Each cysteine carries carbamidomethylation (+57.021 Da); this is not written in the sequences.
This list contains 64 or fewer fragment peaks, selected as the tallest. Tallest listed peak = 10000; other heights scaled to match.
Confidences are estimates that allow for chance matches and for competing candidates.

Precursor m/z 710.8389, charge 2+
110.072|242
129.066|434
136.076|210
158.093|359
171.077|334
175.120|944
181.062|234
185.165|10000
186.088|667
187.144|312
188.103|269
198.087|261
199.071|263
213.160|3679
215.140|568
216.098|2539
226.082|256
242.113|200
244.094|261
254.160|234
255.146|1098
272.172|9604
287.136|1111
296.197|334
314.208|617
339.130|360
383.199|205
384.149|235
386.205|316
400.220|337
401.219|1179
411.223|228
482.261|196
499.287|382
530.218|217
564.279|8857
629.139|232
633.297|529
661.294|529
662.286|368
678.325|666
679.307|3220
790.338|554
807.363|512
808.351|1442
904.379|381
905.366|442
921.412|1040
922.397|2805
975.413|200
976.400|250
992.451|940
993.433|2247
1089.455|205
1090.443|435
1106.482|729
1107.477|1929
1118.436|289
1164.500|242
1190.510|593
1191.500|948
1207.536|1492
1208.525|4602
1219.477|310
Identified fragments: [(175.120, "y1"), (272.172, "y2"), (401.219, "y3"), (564.279, "y4"), (679.307, "y5"), (808.351, "y6"), (922.397, "y7"), (993.433, "y8"), (1107.477, "y9"), (1208.525, "y10"), (213.160, "b2"), (314.208, "b3"), (499.287, "b5"), (158.093, "y1-NH3"), (254.160, "y2-H2O"), (255.146, "y2-NH3"), (383.199, "y3-H2O"), (662.286, "y5-NH3"), (790.338, "y6-H2O"), (904.379, "y7-H2O"), (905.366, "y7-NH3"), (975.413, "y8-H2O"), (976.400, "y8-NH3"), (1089.455, "y9-H2O"), (1090.443, "y9-NH3"), (1190.510, "y10-H2O"), (1191.500, "y10-NH3"), (296.197, "b3-H2O"), (411.223, "b4-NH3"), (482.261, "b5-NH3"), (185.165, "a2"), (186.088, "internal NA"), (187.144, "internal IT-CO"), (188.103, "internal TN-CO"), (198.087, "internal TN-H2O"), (215.140, "internal IT"), (216.098, "internal TN"), (226.082, "internal NE-H2O"), (244.094, "internal NE"), (287.136, "internal TNA"), (400.220, "internal ITNA"), (136.076, "Imm-Y")]
Likeliest peptide: VITNANEN(+0.98)YEPR
Assignment confidence: confident
Not ruled out: none
Mods: deamidation on N8; Mass error: +0.2 ppm; Explained intensity: 86%; Bond coverage: 10 of 11

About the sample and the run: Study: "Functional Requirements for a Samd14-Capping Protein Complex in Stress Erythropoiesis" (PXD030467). The sample: organism: Mus musculus; material: G1E-ΔEnh cells, anti-HA pulldown. For these measurements the instrument was Q Exactive.